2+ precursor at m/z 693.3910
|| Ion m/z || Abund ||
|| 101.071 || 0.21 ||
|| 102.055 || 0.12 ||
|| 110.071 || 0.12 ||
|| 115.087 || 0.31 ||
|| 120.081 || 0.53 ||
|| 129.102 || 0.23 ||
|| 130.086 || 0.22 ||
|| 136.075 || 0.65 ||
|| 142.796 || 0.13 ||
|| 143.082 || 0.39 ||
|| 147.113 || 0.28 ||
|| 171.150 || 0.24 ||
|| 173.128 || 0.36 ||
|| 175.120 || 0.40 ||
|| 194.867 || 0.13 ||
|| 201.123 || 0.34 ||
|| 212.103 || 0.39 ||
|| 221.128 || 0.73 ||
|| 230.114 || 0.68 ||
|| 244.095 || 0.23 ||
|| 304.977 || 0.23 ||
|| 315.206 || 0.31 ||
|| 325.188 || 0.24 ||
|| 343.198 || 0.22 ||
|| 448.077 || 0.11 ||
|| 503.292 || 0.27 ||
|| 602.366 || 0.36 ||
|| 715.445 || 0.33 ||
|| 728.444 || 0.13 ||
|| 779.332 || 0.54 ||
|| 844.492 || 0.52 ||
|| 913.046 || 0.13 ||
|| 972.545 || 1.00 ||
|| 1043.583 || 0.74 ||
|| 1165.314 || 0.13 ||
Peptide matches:
1. AASLAQEIVTLNR: 99%
Molecular formula: C59H104N18O20; Theoretical neutral mass: 1384.7674 Da; Precursor mass error: +0.0 ppm; Bonds covered: 9 of 12; Organism: Bacillus subtilis; Precursor neutral mass: 1384.767 Da; Order taken from the database: T10-N12
Peak assignments:
  175.120 y1
  503.292 y4
  602.366 y5
  715.445 y6
  844.492 y7
  972.545 y8
  1043.583 y9
  143.082 b2
  230.114 b3
  343.198 b4
  212.103 b3-H2O
  325.188 b4-H2O
  115.087 a2
  315.206 a4
  173.128 SL-CO internal
  201.123 SL internal
  101.071 Imm-Q
  102.055 Imm-E

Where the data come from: The sample originates from Bacillus subtilis subsp. subtilis str. 168. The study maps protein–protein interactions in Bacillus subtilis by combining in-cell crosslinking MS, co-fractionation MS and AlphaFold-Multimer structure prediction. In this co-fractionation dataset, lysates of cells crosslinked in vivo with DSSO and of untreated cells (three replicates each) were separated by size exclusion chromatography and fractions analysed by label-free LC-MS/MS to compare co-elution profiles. The sample: strain: 168. Digestion protease: trypsin. The instrument used was Q Exactive.